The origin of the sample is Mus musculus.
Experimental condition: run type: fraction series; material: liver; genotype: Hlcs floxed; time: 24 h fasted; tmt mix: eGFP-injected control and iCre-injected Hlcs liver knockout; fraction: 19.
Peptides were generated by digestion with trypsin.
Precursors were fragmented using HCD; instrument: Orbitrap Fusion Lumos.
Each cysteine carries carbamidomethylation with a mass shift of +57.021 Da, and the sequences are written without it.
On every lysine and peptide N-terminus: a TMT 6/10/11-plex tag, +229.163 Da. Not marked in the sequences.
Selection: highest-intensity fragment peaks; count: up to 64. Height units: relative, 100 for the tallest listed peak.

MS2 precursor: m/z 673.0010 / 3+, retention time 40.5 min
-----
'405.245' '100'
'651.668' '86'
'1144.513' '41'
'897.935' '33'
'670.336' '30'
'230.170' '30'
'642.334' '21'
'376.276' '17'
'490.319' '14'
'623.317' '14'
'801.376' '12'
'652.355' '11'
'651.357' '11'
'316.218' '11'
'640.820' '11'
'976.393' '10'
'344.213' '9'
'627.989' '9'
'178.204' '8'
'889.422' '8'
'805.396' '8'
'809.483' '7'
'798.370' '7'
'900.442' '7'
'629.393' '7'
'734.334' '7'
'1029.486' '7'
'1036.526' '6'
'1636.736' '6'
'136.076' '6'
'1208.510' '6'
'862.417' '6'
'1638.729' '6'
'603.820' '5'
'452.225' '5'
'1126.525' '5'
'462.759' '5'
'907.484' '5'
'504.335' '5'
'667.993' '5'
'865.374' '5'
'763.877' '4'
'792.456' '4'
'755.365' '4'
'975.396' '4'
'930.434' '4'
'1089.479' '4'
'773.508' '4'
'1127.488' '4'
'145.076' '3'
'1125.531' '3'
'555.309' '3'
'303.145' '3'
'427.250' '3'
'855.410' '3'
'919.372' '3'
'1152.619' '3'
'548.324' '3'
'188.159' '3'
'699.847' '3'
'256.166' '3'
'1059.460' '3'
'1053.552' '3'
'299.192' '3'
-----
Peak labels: y_1 +K = 376.28, y_2 +N = 490.32, y_4 +YR = 809.48, y_4^2 = 405.25, y_5^2 +D = 462.76, y_6 +E = 1053.55, y_7 +V = 1152.62, y_8^2 +M = 642.33, y_9^2 +D = 699.85, y_10^2 +Q = 763.88, b_1 +N = 344.21, b_4 +M[+15.9949]QD = 734.33, b_5 +M = 865.37, b_8 +VED = 1208.51, y_3-17 = 629.39, y_4-17 = 792.46, y_5-17 = 907.48, y_6-17 = 1036.53, y_10-17^2 = 755.37, b_2-64 = 427.25, b_3-64 = 555.31, b_4-64 = 670.34, b_5-64 = 801.38, b_6-64 = 900.44, b_7-64 = 1029.49, b_8-64 = 1144.51, a_1 = 316.22, p-64^3 = 651.67, Y immonium = 136.08, tag ion = 230.17
Leading candidate: NM[+15.9949]QDMVEDYRNK, probability 99%
PTMs: oxidation on M2 | Calculated mass: 2015.9810 Da | Error: +0.1 ppm | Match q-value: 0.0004 | Protein: Keratin, type II cytoskeletal 1 (KRT1, P04264) | Measured neutral mass: 2015.981 Da | Order not fixed by the main ion series: Y9-R10